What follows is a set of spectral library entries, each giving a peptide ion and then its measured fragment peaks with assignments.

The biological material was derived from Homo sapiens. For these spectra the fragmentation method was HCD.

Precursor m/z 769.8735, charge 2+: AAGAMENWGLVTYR
110.071 <16>
115.087 <10> a2
120.081 <31>
129.102 <34>
136.076 <31> Imm-Y
143.081 <10> b2
147.113 <13>
159.092 <13> Imm-W
175.119 <25> y1
187.108 <8>
197.129 <8>
199.181 <7>
200.103 <26> b3
201.123 <15> internal VT
210.025 <10>
226.118 <7>
226.155 <7>
228.134 <9>
242.150 <8>
243.145 <12> a4
244.166 <21>
271.140 <15> b4
272.173 <14>
293.114 <7>
315.202 <6>
326.181 <9>
411.235 <7>
439.230 <16> y3
455.215 <8>
526.251 <29>
538.296 <17> y4
541.346 <100>
708.403 <42> y6
752.406 <8>
753.388 <17>
894.487 <25> y7
895.477 <18>
1008.526 <38> y8
1137.565 <39> y9
1268.615 <28> y10
Match confidence: almost certain, 99%

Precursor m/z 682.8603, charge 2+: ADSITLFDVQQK
120.082 <34> Imm-F
127.087 <16>
129.103 <31> y1-H2O
131.119 <13>
147.113 <14> y1
173.129 <23>
187.072 <18> b2
197.130 <14> internal IT-H2O
204.135 <22>
215.140 <15> internal IT
225.124 <18>
233.167 <14>
242.151 <73>
256.094 <44> b3-H2O
274.104 <46> b3
286.156 <19>
341.183 <37>
355.235 <17>
369.178 <21> b4-H2O
385.222 <17> y3-H2O
386.204 <19> y3-NH3
420.264 <17>
448.258 <54>
470.230 <25> b5-H2O
502.301 <27> y4
505.302 <17>
583.326 <29>
600.292 <13>
600.791 <14>
611.322 <66>
617.329 <35> y5
654.363 <44>
673.799 <22>
764.396 <83> y6
877.481 <44> y7
978.528 <100> y8
1010.508 <33>
1123.581 <20>
1155.425 <15>
1200.582 <16>
Match confidence: almost certain, 99%